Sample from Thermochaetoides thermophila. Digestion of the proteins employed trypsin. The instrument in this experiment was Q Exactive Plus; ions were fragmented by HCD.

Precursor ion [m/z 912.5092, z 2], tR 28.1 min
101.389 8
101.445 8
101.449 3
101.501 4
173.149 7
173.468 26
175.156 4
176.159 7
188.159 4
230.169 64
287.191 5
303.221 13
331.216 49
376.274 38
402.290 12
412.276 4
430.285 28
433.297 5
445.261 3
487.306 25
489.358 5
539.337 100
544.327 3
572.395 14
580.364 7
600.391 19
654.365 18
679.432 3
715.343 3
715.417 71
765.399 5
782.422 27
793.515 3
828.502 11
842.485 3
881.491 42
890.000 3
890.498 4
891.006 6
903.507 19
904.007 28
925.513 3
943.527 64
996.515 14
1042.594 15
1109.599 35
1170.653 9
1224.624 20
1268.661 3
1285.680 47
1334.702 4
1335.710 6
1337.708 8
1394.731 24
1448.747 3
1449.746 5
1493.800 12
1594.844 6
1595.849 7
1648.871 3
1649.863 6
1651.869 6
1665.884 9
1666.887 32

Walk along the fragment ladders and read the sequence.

The precursor at m/z 912.5092, charge 2+, has a neutral mass of 1823.004 Da.

y-ion ladder, read starting at the C-terminus, from H2O plus a proton (19.018):
y1 376.274: +357.256 = K(+229.16)
y2 539.337: +163.063 = Y
y3 654.365: +115.028 = D
y4 782.422: +128.057 = Q
y5 881.491: +99.069 = V
y6 996.515: +115.024 = D
y7 1109.599: +113.084 = L/I
y8 1224.624: +115.025 = D
y9 1337.708: +113.084 = L/I
y10 1394.731: +57.023 = G
y11 1493.800: +99.069 = V
Step from the final y ion to the whole peptide (MH+): 330.21 = T with the terminal +229.16

The b-ion series, read from the N-terminus, with a start of 1.007 (one proton):
b1 331.216: +330.209 = T with the terminal +229.16
b2 430.285: +99.069 = V
b3 487.306: +57.021 = G
b4 600.391: +113.085 = L/I
b5 715.417: +115.026 = D
b6 828.502: +113.085 = L/I
b7 943.527: +115.025 = D
b8 1042.594: +99.067 = V
b9 1170.653: +128.059 = Q
b10 1285.680: +115.027 = D
b11 1448.747: +163.067 = Y
Step from the final b ion to the whole peptide (MH+ - H2O): 357.25 = K(+229.16)

matched_peptide = (+229.16)-TVGIDLDVQDYK(+229.16); calculated_mass = 1823.008 Da. The masses do not tell L from I, so that choice is not read from the ladders.

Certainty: high
Assignments: y2 = 539.34; b5 = 715.42; b7 = 943.53; whole tag = 230.17; b1 = 331.22; b10 = 1285.68; y5 = 881.49; y1 = 376.27; y7 = 1109.60; precursor-H2O++ iso1 = 904.01; b2 = 430.29; y4 = 782.42; b3 = 487.31; y10 = 1394.73; y8 = 1224.62; b4 = 600.39; precursor-H2O++ = 903.51; y3 = 654.37; b8 = 1042.59; a4 = 572.40; y6 = 996.52; a1 = 303.22; y11 = 1493.80; a2 = 402.29; b6 = 828.50; b9 = 1170.65; y9 = 1337.71; y4-NH3 = 765.40; b11 iso1 = 1449.75; b2-H2O = 412.28; b11 = 1448.75; b10-NH3 = 1268.66; b7-H2O = 925.51